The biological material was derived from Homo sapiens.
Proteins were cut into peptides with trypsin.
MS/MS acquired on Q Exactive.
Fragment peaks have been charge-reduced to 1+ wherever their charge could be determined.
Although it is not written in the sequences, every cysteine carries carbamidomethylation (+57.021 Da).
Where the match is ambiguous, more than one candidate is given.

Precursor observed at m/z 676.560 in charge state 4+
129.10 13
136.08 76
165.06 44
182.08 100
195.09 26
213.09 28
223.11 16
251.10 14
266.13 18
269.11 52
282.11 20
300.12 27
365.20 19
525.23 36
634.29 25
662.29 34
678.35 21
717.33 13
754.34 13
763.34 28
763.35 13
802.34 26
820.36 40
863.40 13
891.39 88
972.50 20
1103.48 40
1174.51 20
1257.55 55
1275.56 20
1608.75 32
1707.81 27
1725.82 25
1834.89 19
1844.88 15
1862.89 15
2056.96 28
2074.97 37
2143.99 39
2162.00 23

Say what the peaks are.
182.08 -> y1 +Y, 269.11 -> y2 +S, 195.09 -> b2 +HG, 266.13 -> b3 +A, 365.20 -> b4 +V, 525.23 -> b5 +C, 662.29 -> b6 +H, 763.34 -> b7 +T, 820.36 -> b8 +G, 891.39 -> b9 +A, 1103.48 -> b11 +PD, 1174.51 -> b12 +A, 1275.56 -> b13 +T, 763.35 -> b15 2+ +LH, 1725.82 -> b17 +TV, 1862.89 -> b18 +H, 2074.97 -> b20 +PD, 2162.00 -> b21 +S, 251.10 -> y2-H2O, 802.34 -> b8-H2O, 1257.55 -> b13-H2O, 754.34 -> b15-H2O 2+, 1608.75 -> b16-H2O, 1707.81 -> b17-H2O, 1844.88 -> b18-H2O, 2056.96 -> b20-H2O, 2143.99 -> b21-H2O, 634.29 -> a6, 863.40 -> a9, 1834.89 -> a18, 213.09 -> internal PD, 282.11 -> internal PDS-H2O, 300.12 -> internal PDS, 136.08 -> immonium Y

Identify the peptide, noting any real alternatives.
HGAVCHTGAPDATLHTVHPDSVSSSY
Estimated confidence: high

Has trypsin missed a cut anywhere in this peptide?
No.

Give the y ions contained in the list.
y1 and y2.

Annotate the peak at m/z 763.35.
m/z 763.35 is assigned as b15 2+, that is, the first 15 residues (HGAVCHTGAPDATLH), charge 2+.

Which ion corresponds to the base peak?
For m/z 182.08, the assignment is y1: the last residue (Y), charge 1+.